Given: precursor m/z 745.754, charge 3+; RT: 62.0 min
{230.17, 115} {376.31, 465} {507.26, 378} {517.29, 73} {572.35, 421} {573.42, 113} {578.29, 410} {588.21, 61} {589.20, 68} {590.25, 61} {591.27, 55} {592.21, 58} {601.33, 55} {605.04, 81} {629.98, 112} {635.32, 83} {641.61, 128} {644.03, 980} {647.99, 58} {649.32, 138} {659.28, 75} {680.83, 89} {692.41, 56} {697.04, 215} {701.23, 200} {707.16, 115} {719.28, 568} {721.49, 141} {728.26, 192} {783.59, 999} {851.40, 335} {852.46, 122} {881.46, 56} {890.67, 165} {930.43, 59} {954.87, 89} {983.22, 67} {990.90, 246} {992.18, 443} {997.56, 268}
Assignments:
376.31  y1
572.35  y3
605.04  y7-H3PO4(2+)
635.32  b7-NH3(2+) or b7-H2O(2+)
644.03  b7(2+)
692.41  b8(2+)
701.23  b4
719.28  y8(2+) or y9-H3PO4(2+)
721.49  y4-H2O
783.59  b10-H3PO4(2+)
881.46  b12-H3PO4(2+)
890.67  y12-H3PO4(2+)
Best match: (tmt)-QSQQPMK(tmt)PIS(ph)PVK(tmt) [0.99]
Monoisotopic mass: 2234.2467 Da; Intensity explained: 50%; Bond coverage: 5 of 12; Source protein: TP53-binding protein 1 (TP53BP1, Q12888); Taxon: Homo sapiens; Observed mass: 2234.240 Da; Order not shown by the fragments: Q1-Q4, P5-K7, I9-S10, P11-V12

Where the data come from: Derived from Homo sapiens. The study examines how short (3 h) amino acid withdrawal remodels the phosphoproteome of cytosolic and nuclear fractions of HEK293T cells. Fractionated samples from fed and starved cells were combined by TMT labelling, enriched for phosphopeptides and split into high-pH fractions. Sample details: strain: HEK293T; material: cells; extract: phosphopeptide enrichment (Fe-NTA); fraction: 1. The digestion used trypsin. The fragmentation method was CID, and the measurements were made on Orbitrap Fusion Lumos. MS2 resolution: low (0.5 m/z tolerance).